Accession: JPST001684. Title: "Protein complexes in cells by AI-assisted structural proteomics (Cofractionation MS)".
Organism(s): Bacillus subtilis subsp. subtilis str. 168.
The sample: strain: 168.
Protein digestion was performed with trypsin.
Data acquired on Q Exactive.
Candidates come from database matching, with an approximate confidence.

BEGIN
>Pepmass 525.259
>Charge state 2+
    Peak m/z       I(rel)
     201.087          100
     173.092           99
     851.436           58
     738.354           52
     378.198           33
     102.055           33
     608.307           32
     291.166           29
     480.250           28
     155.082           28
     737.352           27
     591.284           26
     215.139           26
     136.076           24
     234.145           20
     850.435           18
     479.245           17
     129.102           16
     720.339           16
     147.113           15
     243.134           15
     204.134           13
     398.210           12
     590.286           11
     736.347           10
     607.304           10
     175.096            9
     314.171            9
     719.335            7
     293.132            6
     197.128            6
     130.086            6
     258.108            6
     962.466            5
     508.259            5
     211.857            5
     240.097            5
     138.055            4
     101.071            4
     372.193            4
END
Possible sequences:
  AEIEQTSSGK [99%]
Chemical formula: C42H72N12O19
Calculated mass: 1048.5037 Da
Explained intensity: 52%
Cleavages seen: 8 of 9
Protein match: DNA gyrase subunit A (gyrA, P05653)
Position in protein: 247-256
Protein's organism: Bacillus subtilis
Identified fragments: {"b2": 201.087, "a2": 173.092, "y4": 378.198, "immonium E": 102.055, "y3": 291.166, "internal EI-CO": 215.139, "y5": 479.245, "y1-H2O": 129.102, "y1": 147.113, "internal EI": 243.134, "y2": 204.134, "y7": 736.347, "y6": 607.304, "b3": 314.171, "y1-NH3": 130.086, "internal EQ": 258.108, "internal EQ-H2O": 240.097, "immonium Q": 101.071}